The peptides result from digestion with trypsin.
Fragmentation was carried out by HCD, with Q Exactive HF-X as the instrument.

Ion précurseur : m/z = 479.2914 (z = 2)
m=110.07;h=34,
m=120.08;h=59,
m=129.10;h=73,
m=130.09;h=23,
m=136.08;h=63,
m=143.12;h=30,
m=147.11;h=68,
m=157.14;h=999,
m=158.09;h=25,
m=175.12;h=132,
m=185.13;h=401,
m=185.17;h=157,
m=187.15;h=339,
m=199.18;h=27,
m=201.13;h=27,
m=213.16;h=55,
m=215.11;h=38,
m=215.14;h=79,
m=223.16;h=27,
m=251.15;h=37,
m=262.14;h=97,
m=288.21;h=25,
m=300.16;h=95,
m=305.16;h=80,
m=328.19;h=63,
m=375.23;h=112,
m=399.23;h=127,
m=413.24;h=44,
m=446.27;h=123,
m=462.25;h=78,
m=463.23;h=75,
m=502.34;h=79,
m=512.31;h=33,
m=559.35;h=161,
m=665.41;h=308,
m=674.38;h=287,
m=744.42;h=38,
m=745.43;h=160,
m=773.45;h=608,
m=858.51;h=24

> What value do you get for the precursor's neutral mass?
The value is 956.568 Da, the product of (m/z − 1.00728) and 2.

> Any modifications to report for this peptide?
No, none to report.

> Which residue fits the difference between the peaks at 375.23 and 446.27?
Here the gap is 71.04, a match for alanine (A) with its residue mass of 71.04.

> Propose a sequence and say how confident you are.
AIVDIALDK (99%)

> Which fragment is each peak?
- 129.10: y1-H2O
- 130.09: y1-NH3
- 147.11: y1
- 157.14: a2
- 185.13: b2
- 185.17: int(IV-CO)
- 213.16: int(IV)
- 215.11: int(VD)
- 262.14: y2
- 300.16: int(DIA)
- 328.19: int(IVD)
- 375.23: y3
- 399.23: b4
- 413.24: int(DIAL)
- 446.27: y4
- 512.31: b5
- 559.35: y5
- 674.38: y6
- 773.45: y7

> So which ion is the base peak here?
m/z 157.14 is a2: the first 2 residues (AI), charge 1+, minus CO.

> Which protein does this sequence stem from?
Holliday junction branch migration complex subunit RuvB (ruvB, A0AB35FYP9, Leuconostoc gelidum), residues 261 to 269 (other genes whose proteins hold it: 1).

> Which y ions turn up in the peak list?
y1, y2, y3, y4, y5, y6 and y7.